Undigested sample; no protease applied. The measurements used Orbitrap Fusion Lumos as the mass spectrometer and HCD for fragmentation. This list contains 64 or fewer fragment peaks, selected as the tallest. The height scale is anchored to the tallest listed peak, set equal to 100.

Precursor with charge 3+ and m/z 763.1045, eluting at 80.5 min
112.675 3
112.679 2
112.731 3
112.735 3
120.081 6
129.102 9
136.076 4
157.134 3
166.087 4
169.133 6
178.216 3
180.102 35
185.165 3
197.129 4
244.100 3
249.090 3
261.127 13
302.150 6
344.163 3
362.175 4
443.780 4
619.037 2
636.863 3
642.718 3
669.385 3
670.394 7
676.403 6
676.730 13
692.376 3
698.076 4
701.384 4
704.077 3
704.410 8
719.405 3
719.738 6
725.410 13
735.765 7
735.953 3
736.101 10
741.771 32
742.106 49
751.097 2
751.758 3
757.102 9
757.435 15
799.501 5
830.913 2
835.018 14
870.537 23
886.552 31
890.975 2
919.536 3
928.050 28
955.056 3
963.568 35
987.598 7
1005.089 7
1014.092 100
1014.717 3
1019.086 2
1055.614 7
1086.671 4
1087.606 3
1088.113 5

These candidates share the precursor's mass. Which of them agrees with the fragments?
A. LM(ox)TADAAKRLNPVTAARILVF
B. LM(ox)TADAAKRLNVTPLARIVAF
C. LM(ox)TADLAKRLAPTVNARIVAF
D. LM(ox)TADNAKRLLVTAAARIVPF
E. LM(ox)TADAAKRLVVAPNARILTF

LM(ox)TADAAKRLNVTPLARIVAF, listed as B.

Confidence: secure
Labelled peaks: 120.081 (imm. F) | 166.087 (y1) | 197.129 (b2-CH4SO) | 249.090 (M(ox)T internal) | 261.127 (b2) | 344.163 (b3-H2O) | 362.175 (b3) | 443.780 (y8++) | 642.718 (y18+++) | 692.376 (b13-H2O++) | 701.384 (b13++) | 725.410 (y20+++) | 741.771 (precursor-CH4SO+++) | 742.106 (precursor-CH4SO+++ M+1) | 757.102 (precursor-H2O+++) | 757.435 (precursor-NH3+++) | 799.501 (y14++) | 835.018 (y15++) | 870.537 (y16++) | 886.552 (y8) | 919.536 (y17-NH3++) | 928.050 (y17++) | 955.056 (y18-NH3++) | 963.568 (y18++) | 987.598 (y9) | 1005.089 (y19-H2O++) | 1014.092 (y19++) | 1086.671 (y10)